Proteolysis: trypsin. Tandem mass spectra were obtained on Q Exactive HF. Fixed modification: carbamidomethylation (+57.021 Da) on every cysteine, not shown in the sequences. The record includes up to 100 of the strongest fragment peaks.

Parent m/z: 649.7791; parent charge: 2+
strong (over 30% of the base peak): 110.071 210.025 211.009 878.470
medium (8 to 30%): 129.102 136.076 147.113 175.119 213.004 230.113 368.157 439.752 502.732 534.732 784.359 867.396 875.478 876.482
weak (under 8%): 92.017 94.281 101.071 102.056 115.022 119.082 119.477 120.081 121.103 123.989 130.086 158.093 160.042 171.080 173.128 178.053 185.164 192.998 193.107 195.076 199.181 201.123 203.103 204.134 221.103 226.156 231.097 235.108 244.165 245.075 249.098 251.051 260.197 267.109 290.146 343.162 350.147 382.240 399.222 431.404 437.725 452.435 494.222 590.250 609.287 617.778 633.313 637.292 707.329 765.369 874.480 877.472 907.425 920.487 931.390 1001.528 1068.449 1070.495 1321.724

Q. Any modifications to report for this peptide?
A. Yes, report oxidation on M4.

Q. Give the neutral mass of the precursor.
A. That works out to 1297.544 Da: (m/z − 1.00728) × 2.

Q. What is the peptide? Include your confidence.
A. TEHM(+15.99)FFAEDR, 0.95

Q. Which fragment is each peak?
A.
ion	m/z
imm. H	110.071
y7-CH4SO+	867.396
y1+	175.119
y8-CH4SO++	502.732
y6+	784.359
b3+	368.157
y8++	534.732
y2+	290.146
y5+	637.292
a2+	203.103
y7+	931.390
imm. F	120.081
parent-CH4SO++	617.778
b3-H2O+	350.147
y1-NH3+	158.093
imm. E	102.056
y9-H2O++	590.250
y8+	1068.449
b2+	231.097

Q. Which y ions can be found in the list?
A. y1, y2, y5, y6, y7 and y8.